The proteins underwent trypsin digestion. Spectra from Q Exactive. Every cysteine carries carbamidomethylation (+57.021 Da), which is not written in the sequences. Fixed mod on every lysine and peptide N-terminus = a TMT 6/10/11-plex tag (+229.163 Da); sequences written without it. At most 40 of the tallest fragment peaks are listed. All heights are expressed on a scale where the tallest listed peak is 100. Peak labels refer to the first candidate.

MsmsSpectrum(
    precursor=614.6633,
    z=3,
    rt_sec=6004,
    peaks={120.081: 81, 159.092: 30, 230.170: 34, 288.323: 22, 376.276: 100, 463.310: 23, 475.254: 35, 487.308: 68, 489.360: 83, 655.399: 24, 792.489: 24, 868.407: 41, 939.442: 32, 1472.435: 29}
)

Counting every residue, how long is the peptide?
Its length is 11 residues.

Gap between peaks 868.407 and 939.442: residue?
The step is 71.035; alanine (A) has residue mass 71.037 and matches it.

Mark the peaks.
{"376.276": "y1", "489.360": "y2", "475.254": "b2", "868.407": "b5", "939.442": "b6", "159.092": "Imm-W", "230.170": "cleaved tag"}

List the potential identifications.
MNYTEAIDWLK, 99%

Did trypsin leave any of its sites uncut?
Count: 0.

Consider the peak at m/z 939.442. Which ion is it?
The m/z 939.442 peak is b6, meaning the first 6 residues (MNYTEA), charge 1+.